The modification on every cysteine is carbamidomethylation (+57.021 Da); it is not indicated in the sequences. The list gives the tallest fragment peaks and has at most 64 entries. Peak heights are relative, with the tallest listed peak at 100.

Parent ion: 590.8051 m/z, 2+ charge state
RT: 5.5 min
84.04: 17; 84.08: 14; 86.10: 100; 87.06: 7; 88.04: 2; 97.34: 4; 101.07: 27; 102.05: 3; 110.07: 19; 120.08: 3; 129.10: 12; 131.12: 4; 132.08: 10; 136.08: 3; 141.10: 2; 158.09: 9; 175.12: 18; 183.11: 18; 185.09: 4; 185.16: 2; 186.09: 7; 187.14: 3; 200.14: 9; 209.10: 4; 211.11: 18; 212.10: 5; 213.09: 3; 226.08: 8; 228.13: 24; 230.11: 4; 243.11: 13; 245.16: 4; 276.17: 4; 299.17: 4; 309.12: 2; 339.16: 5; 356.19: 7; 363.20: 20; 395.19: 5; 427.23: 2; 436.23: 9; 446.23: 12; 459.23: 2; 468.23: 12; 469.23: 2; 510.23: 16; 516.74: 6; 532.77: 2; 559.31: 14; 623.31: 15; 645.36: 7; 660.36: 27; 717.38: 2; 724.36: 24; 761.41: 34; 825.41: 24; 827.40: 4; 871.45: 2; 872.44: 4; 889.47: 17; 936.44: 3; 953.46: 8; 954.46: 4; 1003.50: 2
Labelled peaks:
84.04 immonium Q-NH3
86.10 immonium L/I
87.06 immonium N
101.07 immonium Q
158.09 y1-NH3
175.12 y1
200.14 a2
211.11 b2-NH3
212.10 internal-QT-H2O
228.13 b2
230.11 internal-QT
243.11 internal-NQ
276.17 y2
339.16 b3-NH3
356.19 b3
363.20 y3
446.23 y4-CH4SO
468.23 y8-H2O²⁺
510.23 y4
559.31 y5-CH4SO
623.31 y5
660.36 y6-CH4SO
724.36 y6
761.41 y7-CH4SO
825.41 y7
889.47 y8-CH4SO
936.44 y8-NH3
953.46 y8
Ranking: {"LNQTTLM[Oxidation]STR": "99%"}
Modified residues: oxidation on M7 | Precursor error: +3.3 ppm | Intensity explained: 73% | Backbone bonds with an ion: 8 of 9 | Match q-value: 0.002 | Stretches of unproven order: L1-N2

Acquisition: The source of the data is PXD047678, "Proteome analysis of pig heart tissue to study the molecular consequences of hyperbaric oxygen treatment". The sample analysed here came from Sus scrofa domesticus. Sample details: material: heart tissue (left ventricle); treatment: control (normobaric ventilation); extract: Triton X-100 soluble supernatant. Protease used: trypsin. Spectra were acquired by HCD fragmentation; the instrument was Q Exactive.